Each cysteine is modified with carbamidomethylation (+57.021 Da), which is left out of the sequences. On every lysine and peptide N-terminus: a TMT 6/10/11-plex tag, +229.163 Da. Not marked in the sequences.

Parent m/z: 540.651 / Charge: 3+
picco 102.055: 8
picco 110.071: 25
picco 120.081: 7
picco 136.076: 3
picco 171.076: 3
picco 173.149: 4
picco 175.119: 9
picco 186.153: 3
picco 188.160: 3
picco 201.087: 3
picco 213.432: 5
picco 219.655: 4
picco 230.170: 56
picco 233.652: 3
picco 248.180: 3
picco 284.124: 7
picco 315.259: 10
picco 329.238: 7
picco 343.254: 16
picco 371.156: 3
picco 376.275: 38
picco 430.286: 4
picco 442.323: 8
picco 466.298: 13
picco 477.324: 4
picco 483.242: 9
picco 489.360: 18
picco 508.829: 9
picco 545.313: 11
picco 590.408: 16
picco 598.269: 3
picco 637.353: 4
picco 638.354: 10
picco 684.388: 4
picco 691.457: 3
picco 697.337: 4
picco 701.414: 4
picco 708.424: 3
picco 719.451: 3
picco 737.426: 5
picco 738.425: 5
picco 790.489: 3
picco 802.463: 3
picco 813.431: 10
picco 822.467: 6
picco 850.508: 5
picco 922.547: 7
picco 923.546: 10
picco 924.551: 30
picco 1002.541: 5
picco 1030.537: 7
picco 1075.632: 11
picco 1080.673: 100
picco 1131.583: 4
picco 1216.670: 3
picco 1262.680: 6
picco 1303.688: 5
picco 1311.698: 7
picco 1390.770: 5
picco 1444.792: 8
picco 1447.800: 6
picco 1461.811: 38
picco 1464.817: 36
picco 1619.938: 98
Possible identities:
  SLDREAETIK, 0.95
PTMs: only the fixed ones
Formula: C64[13C]8H124N16[15N]2O23
Calculated monoisotopic mass: 1618.9296 Da
Cleavages seen: 8 of 9
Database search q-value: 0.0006
Taxon: Homo sapiens
Precursor neutral mass: 1618.931 Da
Assignments:
E immonium: 102.06
cleaved tag: 230.17
y1: 376.28
b2: 430.29
y2: 489.36
b3: 545.31
y3: 590.41
b4-NH3: 684.39
b4: 701.41
y4: 719.45
y5: 790.49
b5-NH3: 813.43
a7: 1002.54
b7: 1030.54
y7: 1075.63
b8: 1131.58
parent: 1619.94

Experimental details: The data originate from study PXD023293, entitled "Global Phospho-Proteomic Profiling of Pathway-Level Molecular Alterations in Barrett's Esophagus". The sample derives from Homo sapiens. Recorded for this sample: material: esophageal biopsy; multiplexed: Barrett's esophagus, paired adjacent normal and non-Barrett's control biopsies. Proteins were digested with trypsin. For these measurements the instrument was Q Exactive HF-X. Charge deconvolution was applied to those fragments whose charge was readable.